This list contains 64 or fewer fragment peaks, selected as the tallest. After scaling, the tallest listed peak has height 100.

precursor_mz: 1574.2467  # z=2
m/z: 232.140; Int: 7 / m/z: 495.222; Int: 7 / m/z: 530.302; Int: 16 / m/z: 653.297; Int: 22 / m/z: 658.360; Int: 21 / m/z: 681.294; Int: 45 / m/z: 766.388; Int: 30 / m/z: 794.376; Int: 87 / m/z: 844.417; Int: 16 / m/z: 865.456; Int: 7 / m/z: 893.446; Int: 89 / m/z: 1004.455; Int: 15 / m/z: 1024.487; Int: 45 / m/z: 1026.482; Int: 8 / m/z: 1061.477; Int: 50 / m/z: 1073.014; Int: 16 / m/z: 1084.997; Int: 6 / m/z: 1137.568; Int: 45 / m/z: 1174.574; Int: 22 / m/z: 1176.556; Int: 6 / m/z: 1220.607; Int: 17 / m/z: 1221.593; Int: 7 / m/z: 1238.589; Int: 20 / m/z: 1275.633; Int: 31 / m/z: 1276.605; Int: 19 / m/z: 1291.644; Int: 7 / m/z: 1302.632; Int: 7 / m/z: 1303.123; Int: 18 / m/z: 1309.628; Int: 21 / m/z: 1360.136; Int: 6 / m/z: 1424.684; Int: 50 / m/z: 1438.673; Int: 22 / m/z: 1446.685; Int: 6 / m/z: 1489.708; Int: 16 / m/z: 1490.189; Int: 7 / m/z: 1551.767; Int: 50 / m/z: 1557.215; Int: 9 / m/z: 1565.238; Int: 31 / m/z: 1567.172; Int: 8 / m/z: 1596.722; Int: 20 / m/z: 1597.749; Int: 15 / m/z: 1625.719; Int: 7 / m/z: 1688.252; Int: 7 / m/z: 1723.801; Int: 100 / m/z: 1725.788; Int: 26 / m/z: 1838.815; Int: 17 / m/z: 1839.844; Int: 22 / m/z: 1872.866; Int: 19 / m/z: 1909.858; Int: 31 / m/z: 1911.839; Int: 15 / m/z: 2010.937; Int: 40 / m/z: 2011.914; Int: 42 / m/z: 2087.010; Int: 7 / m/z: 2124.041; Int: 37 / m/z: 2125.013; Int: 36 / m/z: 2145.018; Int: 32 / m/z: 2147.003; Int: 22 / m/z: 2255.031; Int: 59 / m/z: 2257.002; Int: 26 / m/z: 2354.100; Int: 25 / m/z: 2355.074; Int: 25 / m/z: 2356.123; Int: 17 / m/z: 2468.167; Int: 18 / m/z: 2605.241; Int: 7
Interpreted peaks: 232.140 y2 | 530.302 y5 | 653.297 a7 | 658.360 y6 | 681.294 b7 | 794.376 b8 | 844.417 y8 | 865.456 a9 | 893.446 b9 | 1004.455 y9 | 1024.487 b10 | 1061.477 y10 | 1137.568 b11 | 1174.574 y11 | 1220.607 b12-H2O | 1221.593 b12-NH3 | 1291.644 b13-H2O | 1302.632 y24 2+ | 1303.123 y24 2+ isotope | 1360.136 y25 2+ | 1424.684 b14 | 1438.673 y13 | 1551.767 y14 | 1565.238 p-H2O 2+ | 1596.722 b16 | 1723.801 y16 | 1838.815 y17 | 1872.866 b18 | 1909.858 y18 | 2010.937 y19 | 2087.010 b20 | 2255.031 y21 | 2354.100 y22
Sequence: VASGNDHLVMLTADGDLYTLGC[Carbamidomethyl]GEQGQLGR 0.99
Mods: carbamidomethylation on C22
Formula: C131H211N39O47S2
Mass error: +0.9 ppm
Explained intensity: 64%
Bond coverage: 20 of 29
Source protein: Regulator of chromosome condensation (RCC1, P18754)
Location: 177-206
Residues the ladder does not order: V1-N5, G15-D16, G23-E24, G26-L28, G29-R30

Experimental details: In terms of species, the sample is from Homo sapiens. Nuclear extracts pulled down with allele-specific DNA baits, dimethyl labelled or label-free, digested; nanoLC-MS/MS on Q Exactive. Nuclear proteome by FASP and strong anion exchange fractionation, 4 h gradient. Sample conditions: strain: LoVo. The protease used was trypsin. Fragmented using HCD.